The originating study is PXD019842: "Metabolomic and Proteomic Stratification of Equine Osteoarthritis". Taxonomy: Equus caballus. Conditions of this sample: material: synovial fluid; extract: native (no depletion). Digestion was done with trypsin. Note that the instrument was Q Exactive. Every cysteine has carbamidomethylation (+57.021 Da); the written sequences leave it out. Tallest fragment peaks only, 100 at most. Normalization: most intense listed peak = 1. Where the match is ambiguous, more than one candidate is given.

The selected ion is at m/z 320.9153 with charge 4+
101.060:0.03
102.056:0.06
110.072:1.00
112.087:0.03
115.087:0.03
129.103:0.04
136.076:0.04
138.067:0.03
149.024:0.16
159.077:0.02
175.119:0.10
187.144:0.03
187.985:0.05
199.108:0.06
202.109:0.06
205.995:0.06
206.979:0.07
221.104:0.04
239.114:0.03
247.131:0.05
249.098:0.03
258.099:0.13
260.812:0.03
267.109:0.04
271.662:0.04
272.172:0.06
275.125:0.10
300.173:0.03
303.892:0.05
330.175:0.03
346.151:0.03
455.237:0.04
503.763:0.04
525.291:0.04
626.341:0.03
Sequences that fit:
  HHPEHTGGRPR (prob. 0.99)
PTMs: none | Elemental formula: C53H81N23O15 | Bonds covered: 6 of 10 | Protein's organism: Equus caballus | Measured neutral mass: 1279.632 Da | Order not fixed by the main ion series: H5-T6, G7-R9
Annotation: 102.056: immonium E, 110.072: immonium H, 112.087: immonium R-17, 138.067: b(2)^2, 159.077: internal-TG, 175.119: y(1), 221.104: internal-HT-18, 239.114: internal-HT, 247.131: a(2), 249.098: internal-EH-18, 260.812: y(7)^3, 267.109: internal-EH, 271.662: y(5)^2, 272.172: y(2), 275.125: b(2), 455.237: y(8)^2, 503.763: y(9)^2, 525.291: y(5)-17, 626.341: y(6)-17